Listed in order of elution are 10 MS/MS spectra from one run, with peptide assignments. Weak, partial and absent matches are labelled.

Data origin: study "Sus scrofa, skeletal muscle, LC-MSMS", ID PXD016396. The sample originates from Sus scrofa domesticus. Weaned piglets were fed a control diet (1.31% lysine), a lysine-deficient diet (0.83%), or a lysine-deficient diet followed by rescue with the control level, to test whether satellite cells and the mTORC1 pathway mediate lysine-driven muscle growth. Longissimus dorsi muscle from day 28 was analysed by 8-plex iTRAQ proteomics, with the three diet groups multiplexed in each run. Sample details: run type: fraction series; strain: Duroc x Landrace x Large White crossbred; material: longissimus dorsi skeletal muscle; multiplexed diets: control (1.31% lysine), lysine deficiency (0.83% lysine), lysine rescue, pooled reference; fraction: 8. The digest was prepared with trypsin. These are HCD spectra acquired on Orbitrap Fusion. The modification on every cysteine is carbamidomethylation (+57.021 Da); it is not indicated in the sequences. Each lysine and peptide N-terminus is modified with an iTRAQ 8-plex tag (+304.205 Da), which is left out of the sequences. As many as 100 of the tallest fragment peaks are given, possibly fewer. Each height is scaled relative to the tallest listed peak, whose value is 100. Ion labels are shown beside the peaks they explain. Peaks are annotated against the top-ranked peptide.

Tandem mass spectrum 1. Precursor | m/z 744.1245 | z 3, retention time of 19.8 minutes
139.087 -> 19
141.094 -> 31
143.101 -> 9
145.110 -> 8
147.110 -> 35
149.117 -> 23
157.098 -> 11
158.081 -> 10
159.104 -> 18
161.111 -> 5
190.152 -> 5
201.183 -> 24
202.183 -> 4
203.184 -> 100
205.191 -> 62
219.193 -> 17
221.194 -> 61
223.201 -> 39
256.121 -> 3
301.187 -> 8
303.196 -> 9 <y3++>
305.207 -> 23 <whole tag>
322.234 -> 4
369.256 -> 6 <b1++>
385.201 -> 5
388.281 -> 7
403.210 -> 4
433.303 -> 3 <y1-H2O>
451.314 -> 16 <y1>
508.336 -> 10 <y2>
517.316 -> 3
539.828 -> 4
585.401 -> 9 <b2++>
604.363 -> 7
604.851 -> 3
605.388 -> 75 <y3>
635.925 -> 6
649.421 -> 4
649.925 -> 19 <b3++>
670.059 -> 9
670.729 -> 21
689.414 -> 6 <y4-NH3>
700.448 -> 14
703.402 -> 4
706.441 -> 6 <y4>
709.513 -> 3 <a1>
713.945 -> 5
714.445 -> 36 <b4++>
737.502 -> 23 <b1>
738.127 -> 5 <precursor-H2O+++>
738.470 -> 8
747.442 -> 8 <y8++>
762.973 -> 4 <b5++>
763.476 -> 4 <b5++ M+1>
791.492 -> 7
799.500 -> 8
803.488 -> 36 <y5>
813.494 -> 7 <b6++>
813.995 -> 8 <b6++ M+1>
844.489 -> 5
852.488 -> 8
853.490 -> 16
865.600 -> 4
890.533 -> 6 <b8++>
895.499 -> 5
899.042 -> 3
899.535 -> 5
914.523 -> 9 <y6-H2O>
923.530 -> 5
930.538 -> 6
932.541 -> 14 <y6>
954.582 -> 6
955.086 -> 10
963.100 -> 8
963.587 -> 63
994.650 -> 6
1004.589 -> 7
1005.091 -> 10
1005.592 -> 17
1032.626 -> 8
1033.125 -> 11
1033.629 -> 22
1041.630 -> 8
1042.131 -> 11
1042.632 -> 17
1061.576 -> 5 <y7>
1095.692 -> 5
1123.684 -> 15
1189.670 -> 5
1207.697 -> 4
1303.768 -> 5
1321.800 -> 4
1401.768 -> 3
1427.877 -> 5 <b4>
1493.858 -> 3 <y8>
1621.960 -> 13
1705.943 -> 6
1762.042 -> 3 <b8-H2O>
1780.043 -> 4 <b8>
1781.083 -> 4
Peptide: KKEEPTPGK (0.99)
Molecular formula: C72[13C]28H172N24[15N]4O27
Intensity explained: 28%
Precursor neutral mass: 2229.352 Da
Residues whose order the peaks leave open: none

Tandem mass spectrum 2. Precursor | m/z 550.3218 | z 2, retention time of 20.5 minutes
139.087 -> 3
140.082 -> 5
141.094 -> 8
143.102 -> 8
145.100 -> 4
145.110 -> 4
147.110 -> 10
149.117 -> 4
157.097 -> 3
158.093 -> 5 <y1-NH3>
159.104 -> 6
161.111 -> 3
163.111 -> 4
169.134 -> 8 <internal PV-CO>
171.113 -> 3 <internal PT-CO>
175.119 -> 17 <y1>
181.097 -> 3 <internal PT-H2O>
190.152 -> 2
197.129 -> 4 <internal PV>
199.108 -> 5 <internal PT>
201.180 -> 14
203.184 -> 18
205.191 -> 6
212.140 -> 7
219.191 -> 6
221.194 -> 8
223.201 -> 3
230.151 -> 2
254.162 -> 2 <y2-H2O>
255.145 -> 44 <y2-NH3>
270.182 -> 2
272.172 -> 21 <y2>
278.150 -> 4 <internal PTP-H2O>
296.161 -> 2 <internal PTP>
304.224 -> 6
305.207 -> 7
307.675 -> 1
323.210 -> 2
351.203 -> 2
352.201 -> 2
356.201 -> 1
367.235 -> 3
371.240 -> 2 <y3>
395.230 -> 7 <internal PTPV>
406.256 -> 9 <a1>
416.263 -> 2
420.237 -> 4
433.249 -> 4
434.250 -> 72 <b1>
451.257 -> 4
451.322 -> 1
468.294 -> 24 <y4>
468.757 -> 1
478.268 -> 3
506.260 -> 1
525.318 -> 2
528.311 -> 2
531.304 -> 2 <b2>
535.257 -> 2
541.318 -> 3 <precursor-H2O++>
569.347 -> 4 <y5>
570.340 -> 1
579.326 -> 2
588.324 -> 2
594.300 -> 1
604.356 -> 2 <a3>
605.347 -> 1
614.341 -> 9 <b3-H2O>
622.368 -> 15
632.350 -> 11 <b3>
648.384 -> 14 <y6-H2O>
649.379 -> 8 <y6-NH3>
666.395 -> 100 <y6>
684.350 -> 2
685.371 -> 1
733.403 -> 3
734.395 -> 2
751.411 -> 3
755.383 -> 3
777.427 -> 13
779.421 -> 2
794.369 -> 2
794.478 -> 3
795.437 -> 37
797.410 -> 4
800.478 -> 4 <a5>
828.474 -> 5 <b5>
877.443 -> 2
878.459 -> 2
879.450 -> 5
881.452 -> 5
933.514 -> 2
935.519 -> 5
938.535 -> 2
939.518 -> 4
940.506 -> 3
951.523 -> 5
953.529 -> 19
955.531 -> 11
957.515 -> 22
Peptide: EPTPVPR (0.80)
Precursor neutral mass: 1098.629 Da

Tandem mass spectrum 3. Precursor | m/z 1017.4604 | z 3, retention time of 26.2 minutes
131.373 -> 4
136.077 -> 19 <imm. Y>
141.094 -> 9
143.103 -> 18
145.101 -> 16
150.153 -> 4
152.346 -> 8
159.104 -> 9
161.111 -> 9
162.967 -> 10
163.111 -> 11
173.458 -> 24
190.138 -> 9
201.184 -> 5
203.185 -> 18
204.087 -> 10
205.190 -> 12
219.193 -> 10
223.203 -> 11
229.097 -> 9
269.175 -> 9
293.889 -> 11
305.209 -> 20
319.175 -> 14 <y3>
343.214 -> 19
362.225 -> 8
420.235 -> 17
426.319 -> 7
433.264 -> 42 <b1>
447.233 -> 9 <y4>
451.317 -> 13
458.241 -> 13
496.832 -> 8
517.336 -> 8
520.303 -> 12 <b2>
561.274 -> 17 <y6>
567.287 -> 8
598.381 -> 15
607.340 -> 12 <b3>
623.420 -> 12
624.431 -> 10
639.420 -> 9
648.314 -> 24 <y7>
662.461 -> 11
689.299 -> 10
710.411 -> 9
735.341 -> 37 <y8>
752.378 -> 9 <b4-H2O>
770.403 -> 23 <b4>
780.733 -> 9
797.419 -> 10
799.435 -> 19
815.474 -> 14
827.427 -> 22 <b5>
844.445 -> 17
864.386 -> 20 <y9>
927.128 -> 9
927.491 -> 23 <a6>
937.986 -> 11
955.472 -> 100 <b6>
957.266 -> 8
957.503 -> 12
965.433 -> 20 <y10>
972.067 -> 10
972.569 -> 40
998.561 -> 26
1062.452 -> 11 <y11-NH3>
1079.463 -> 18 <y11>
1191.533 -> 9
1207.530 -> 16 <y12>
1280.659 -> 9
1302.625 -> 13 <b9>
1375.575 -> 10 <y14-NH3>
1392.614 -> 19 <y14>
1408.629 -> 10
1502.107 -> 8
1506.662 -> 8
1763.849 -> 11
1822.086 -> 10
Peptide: QSSYGQPSYNNQGQQNTESSGGQSGR (0.99)
Molecular formula: C115[13C]7H188N41[15N]O50
Intensity explained: 42%
Precursor neutral mass: 3049.359 Da
Residues whose order the peaks leave open: P7-Y9, N10-Q12, G13-Q14, S24-R26

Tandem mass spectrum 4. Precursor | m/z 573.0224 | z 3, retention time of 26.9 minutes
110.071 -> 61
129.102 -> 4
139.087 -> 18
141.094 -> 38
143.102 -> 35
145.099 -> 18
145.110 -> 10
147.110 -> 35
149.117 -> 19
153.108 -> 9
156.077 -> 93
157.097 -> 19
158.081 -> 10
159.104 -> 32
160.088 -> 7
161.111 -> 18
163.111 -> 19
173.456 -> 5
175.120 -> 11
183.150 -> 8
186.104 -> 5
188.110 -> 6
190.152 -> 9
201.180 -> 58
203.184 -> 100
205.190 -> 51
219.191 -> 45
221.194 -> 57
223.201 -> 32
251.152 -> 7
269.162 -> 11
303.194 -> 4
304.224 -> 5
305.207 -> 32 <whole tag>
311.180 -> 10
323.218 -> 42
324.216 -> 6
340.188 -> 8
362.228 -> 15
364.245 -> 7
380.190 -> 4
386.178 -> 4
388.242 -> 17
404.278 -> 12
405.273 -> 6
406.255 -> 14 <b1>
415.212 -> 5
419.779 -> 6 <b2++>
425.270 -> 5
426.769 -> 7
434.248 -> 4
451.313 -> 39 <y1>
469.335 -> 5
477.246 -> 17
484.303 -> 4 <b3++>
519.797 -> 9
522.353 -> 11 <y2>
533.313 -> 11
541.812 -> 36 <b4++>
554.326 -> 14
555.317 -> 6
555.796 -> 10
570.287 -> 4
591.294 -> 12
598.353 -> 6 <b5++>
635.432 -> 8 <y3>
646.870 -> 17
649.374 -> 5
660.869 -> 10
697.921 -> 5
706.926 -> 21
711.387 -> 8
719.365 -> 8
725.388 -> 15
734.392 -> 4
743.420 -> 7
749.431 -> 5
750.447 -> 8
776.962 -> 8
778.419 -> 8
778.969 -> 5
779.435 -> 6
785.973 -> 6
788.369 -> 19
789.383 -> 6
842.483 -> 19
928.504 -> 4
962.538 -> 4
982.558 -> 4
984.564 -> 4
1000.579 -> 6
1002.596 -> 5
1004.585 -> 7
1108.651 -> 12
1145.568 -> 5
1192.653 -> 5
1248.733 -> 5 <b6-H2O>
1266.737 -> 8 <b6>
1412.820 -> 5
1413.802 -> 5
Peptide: TKEDLAK (0.80)
Precursor neutral mass: 1716.045 Da

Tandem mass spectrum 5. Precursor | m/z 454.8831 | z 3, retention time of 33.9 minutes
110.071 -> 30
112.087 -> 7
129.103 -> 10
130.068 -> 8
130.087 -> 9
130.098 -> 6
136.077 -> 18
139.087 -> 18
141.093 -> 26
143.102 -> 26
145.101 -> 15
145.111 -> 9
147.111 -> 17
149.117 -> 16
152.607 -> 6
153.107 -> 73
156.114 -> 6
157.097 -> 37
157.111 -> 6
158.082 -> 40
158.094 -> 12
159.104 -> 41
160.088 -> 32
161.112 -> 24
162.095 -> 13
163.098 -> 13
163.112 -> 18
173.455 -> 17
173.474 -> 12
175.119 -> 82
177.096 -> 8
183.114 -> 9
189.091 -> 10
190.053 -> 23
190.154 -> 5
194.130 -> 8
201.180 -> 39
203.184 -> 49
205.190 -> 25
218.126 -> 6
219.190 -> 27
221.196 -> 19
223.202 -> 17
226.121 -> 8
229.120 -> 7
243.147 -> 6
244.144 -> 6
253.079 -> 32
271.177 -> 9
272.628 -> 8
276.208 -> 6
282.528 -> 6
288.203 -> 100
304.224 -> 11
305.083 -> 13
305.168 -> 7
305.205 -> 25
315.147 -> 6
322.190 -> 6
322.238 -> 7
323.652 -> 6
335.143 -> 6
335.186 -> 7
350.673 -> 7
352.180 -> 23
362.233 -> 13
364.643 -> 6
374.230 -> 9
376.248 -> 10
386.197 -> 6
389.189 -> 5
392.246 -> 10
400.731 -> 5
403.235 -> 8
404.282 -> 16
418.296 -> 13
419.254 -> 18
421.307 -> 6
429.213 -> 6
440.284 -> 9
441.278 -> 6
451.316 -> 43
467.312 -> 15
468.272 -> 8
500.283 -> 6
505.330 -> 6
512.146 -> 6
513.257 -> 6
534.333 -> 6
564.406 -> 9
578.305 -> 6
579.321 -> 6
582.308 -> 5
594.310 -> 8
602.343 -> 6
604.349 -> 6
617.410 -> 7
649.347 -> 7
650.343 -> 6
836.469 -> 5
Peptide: no reliable match
Precursor neutral mass: 1361.627 Da

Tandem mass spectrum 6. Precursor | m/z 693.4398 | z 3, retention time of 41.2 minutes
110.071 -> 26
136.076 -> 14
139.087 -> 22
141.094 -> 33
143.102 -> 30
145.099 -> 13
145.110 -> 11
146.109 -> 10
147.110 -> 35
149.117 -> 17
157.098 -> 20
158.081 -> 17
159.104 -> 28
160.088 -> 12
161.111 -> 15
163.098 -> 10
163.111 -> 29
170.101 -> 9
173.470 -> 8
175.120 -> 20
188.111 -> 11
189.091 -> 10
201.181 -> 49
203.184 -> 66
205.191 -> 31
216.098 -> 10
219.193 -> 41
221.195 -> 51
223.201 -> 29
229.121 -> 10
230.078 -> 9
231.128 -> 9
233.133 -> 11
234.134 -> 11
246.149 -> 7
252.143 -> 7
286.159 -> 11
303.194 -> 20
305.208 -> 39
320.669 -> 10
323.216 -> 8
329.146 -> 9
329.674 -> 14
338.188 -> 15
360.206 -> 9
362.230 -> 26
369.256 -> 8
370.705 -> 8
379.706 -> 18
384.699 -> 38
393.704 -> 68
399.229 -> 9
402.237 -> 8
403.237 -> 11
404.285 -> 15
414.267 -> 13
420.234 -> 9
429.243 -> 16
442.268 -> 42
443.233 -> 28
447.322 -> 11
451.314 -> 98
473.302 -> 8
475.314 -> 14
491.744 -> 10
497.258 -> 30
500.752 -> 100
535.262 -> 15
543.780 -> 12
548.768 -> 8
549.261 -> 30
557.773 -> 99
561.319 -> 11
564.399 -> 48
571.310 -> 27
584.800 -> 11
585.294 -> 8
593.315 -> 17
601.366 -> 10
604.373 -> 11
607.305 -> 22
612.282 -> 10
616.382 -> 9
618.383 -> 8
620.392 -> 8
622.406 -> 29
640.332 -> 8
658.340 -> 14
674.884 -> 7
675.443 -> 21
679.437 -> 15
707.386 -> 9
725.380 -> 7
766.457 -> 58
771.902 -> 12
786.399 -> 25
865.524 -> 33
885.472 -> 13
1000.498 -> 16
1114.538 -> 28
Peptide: unknown
Precursor neutral mass: 2077.298 Da
Part of the spectrum fits: HESQVDNVVSDLK (3+), giving 564.399 = y2, 766.457 = y4, 786.399 = b4, 865.524 = y5, 885.472 = b5, 1000.498 = b6, 1114.538 = b7

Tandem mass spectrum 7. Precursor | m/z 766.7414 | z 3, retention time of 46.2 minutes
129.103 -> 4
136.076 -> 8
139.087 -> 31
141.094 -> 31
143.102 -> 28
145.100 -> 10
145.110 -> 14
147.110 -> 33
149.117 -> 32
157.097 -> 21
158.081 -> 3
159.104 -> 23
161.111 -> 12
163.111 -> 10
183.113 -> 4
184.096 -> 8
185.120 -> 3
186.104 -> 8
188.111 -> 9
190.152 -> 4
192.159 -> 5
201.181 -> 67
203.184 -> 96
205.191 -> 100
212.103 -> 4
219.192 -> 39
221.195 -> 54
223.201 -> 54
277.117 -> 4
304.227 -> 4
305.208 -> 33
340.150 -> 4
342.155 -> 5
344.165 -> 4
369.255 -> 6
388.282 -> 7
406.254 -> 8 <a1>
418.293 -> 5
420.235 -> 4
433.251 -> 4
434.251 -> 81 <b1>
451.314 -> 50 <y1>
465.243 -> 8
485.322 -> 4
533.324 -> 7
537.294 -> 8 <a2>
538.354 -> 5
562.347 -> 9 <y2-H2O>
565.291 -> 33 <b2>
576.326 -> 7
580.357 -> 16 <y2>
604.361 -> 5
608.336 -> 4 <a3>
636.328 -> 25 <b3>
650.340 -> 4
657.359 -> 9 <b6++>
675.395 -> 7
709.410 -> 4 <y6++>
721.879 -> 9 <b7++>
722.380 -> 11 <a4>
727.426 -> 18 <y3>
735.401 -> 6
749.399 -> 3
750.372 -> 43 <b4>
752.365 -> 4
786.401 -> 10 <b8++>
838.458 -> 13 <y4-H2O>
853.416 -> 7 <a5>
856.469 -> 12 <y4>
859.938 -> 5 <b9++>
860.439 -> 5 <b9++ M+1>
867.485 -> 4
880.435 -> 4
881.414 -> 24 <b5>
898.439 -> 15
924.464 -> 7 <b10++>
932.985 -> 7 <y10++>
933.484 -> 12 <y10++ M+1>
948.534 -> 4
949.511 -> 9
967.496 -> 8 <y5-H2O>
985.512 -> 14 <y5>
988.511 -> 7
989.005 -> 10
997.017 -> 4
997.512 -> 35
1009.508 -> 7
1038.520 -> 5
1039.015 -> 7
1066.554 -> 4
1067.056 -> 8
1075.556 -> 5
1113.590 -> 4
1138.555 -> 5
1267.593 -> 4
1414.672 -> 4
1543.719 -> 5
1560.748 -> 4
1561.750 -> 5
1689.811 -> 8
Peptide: EMANMKEEFEK (0.99)
Molecular formula: C79[13C]21H164N23[15N]3O30S2
Intensity explained: 31%
Precursor neutral mass: 2297.202 Da
Residues whose order the peaks leave open: none

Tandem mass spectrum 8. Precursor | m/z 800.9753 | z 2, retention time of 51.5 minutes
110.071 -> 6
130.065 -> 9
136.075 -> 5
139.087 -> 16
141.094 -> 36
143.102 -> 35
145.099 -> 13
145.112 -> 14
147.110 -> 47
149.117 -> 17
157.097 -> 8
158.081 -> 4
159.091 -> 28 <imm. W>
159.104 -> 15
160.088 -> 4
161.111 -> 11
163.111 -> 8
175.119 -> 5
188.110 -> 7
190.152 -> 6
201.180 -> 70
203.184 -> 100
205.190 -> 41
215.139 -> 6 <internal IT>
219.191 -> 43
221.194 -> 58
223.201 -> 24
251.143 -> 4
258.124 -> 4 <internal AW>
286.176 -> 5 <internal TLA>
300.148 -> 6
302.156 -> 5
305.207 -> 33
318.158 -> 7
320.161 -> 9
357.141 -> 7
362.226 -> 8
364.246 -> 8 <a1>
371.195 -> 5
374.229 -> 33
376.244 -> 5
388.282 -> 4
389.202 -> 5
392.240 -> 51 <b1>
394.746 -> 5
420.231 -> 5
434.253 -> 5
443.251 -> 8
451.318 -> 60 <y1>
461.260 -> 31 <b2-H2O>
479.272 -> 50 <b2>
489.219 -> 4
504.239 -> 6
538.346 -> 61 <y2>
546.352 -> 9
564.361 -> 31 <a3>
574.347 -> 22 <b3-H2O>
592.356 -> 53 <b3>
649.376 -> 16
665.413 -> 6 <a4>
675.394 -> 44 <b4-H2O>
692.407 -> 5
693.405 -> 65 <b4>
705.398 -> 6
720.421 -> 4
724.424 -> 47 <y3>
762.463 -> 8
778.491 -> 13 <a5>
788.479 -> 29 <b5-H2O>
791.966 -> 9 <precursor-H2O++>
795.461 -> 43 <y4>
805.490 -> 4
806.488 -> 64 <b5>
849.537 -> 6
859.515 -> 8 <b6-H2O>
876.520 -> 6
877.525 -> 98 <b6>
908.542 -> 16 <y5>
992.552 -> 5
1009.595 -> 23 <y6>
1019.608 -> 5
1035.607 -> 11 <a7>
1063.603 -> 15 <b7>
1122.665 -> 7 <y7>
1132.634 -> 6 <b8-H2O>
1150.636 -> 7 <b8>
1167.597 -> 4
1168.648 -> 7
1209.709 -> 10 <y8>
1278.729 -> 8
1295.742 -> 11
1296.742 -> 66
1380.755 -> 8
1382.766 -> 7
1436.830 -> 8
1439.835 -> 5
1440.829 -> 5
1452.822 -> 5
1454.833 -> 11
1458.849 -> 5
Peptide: SSITLAWSK (0.90)
Molecular formula: C59[13C]14H121N17[15N]2O20
Intensity explained: 48%
Precursor neutral mass: 1599.936 Da
Residues whose order the peaks leave open: none

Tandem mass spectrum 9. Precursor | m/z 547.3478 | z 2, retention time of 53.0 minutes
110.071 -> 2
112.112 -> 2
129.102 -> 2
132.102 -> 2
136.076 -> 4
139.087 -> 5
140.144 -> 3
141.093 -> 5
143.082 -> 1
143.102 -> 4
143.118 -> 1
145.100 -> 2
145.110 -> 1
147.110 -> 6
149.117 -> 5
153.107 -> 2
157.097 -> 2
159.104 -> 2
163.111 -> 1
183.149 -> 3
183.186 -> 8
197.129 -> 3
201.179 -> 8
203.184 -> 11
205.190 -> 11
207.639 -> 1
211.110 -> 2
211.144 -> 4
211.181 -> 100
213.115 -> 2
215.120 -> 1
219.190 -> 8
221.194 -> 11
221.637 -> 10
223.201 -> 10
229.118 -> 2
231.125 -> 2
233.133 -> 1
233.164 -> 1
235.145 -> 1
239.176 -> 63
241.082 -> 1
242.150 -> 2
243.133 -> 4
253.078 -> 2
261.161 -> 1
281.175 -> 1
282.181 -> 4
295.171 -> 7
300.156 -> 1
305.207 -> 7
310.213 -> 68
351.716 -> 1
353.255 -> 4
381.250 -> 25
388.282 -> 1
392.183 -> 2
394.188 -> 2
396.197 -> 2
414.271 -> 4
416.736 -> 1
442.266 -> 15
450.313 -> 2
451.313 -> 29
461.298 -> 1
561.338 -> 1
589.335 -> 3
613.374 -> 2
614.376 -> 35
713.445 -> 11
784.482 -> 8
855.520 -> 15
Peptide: unknown
Precursor neutral mass: 1092.681 Da

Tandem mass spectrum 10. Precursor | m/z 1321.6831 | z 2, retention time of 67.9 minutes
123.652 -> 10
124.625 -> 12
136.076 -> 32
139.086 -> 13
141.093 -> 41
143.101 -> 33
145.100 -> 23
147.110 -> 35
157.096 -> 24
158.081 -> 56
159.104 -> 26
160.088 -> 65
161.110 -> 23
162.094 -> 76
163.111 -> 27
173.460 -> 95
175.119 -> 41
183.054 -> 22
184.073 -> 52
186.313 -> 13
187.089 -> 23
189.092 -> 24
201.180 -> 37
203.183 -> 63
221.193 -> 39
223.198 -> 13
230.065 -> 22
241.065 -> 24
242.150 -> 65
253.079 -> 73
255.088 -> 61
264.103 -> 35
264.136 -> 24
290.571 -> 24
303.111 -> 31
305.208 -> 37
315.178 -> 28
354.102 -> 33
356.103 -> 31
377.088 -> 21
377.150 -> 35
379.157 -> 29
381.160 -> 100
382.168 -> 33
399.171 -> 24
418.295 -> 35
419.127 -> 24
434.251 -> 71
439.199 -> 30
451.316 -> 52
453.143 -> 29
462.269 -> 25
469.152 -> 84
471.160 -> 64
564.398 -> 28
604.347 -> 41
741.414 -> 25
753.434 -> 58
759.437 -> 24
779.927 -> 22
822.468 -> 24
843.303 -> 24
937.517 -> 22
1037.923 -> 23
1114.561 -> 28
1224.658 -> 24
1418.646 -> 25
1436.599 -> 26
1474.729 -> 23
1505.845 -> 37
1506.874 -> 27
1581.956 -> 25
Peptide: not identified
Precursor neutral mass: 2641.352 Da